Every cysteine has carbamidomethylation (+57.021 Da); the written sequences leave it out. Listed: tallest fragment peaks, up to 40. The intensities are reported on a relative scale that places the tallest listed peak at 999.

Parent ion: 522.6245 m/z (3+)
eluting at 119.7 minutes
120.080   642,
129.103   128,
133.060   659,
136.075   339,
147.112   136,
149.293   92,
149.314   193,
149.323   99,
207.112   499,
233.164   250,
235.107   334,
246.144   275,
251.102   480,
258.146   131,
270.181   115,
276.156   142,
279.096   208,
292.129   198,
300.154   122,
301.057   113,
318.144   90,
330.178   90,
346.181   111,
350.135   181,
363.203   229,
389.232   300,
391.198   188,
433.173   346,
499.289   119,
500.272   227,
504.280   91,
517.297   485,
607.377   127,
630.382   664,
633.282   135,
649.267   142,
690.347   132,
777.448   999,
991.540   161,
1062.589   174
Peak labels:
- 147.11: y1
- 276.16: y2
- 389.23: y3
- 517.30: y4
- 630.38: y5
- 777.45: y6
- 991.54: y8
- 1062.59: y9
- 235.11: b2
- 292.13: b3
- 391.20: b4
- 504.28: b5
- 690.35: b7
- 129.10: y1-H2O
- 258.15: y2-H2O
- 499.29: y4-H2O
- 500.27: y4-NH3
- 207.11: a2
- 363.20: a4
- 270.18: int GVI
- 300.15: int IAD
- 120.08: Imm-F
- 136.08: Imm-Y
Peptide: AYGVIADVFIQIEK
Confidence: firm
Molecular formula: C74H116N16O21 | Intensity explained: 65% | Observed mass: 1564.852 Da

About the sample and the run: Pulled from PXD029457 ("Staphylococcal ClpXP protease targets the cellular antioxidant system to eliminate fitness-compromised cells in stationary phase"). The sample was prepared from Staphylococcus aureus. Digestion protease: trypsin. Measurements were performed with Orbitrap Fusion Lumos as the instrument.